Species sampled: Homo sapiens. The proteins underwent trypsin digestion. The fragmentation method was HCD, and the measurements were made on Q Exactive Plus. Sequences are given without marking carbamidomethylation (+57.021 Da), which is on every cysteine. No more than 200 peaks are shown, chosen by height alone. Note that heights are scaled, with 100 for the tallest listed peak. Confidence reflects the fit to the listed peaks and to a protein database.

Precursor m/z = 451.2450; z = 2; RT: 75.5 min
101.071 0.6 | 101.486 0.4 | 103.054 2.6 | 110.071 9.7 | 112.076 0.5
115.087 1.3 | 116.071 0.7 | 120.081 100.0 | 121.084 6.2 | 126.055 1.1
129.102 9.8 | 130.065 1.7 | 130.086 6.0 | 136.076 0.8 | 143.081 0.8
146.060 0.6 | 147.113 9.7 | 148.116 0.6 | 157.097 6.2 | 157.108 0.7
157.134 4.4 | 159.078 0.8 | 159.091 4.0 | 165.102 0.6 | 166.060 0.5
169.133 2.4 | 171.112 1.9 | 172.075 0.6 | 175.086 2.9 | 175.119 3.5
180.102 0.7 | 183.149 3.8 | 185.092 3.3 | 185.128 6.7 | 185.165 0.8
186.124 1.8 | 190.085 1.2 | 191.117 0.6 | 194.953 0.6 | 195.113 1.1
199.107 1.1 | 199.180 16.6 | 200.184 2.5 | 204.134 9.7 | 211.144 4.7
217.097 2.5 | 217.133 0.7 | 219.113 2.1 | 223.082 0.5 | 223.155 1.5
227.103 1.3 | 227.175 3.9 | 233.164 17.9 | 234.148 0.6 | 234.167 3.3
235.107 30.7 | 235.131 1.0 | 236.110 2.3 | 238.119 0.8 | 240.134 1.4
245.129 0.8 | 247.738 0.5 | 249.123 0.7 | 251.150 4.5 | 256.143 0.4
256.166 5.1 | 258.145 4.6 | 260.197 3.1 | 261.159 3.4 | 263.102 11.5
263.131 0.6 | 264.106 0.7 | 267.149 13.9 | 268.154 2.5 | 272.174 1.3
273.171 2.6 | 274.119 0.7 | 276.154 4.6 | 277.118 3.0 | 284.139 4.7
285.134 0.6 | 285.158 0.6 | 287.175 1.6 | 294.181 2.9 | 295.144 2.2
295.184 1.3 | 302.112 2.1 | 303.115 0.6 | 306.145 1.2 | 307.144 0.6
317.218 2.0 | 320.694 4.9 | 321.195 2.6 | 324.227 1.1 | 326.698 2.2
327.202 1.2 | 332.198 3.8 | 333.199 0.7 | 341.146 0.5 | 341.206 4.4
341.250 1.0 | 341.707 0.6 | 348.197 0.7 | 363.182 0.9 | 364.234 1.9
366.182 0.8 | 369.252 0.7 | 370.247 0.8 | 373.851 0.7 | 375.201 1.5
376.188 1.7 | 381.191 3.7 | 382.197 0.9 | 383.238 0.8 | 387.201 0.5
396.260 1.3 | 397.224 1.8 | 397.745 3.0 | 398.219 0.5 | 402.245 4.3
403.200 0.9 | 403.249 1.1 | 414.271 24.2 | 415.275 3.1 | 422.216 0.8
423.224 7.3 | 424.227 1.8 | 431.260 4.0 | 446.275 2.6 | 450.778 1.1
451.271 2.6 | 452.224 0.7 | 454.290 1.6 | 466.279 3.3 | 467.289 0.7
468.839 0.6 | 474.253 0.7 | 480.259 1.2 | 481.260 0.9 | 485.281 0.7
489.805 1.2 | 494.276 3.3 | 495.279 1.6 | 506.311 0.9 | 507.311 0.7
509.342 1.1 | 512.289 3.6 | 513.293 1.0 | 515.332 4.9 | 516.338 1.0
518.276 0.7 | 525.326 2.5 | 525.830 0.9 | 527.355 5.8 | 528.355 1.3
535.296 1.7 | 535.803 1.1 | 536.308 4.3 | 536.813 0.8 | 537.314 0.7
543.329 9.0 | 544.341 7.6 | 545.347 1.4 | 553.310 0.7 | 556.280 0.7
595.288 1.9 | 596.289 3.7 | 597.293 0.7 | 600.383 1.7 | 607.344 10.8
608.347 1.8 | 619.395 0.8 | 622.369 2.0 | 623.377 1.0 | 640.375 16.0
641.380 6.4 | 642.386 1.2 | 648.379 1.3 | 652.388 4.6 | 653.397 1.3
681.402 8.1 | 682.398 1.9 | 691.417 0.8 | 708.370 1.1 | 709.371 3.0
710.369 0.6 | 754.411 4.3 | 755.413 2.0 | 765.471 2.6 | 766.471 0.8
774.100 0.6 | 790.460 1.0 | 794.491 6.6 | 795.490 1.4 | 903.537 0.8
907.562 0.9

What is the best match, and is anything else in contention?
FFALFEK, 99%

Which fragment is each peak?
120.081 (immonium F) | 121.084 (immonium F isotope) | 129.102 (y1-H2O) | 130.086 (y1-NH3) | 147.113 (y1) | 148.116 (y1 isotope) | 258.145 (y2-H2O) | 267.149 (a2) | 268.154 (a2 isotope) | 276.154 (y2) | 295.144 (b2) | 332.198 (int FAL) | 333.199 (int FAL isotope) | 366.182 (b3) | 423.224 (y3) | 424.227 (y3 isotope) | 536.308 (y4) | 537.314 (y4 isotope) | 607.344 (y5) | 608.347 (y5 isotope) | 754.411 (y6) | 755.413 (y6 isotope)

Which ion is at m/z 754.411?
The ion y6 accounts for m/z 754.411: the last 6 residues (FALFEK), charge 1+.

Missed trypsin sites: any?
No site was missed.